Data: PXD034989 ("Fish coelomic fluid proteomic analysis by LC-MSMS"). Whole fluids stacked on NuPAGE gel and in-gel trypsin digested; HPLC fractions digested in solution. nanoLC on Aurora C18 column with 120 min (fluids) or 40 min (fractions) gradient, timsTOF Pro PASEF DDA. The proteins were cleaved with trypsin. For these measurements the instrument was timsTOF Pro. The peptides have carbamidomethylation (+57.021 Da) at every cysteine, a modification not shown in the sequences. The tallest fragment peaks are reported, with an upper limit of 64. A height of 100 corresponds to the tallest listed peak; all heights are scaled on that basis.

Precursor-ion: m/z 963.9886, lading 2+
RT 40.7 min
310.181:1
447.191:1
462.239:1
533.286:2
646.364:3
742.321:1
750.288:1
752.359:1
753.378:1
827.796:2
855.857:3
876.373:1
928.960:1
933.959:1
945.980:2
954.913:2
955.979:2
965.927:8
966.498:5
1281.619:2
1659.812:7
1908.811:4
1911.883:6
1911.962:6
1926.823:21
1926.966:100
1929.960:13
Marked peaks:
533.286  b5
646.364  b6
752.359  y6
753.378  b14-H2O(2+)
1281.619  y11
1659.812  y14
1926.966  precursor
Candidate: APVHQLSSNLQNSFTQR (confidence 90%)
Modified residues: none
Elemental formula: C82H131N27O27
Monoisotopic mass: 1925.9708 Da
Precursor error: -4.2 ppm
Cleavages seen: 4 of 16
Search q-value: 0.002
Precursor neutral mass: 1925.963 Da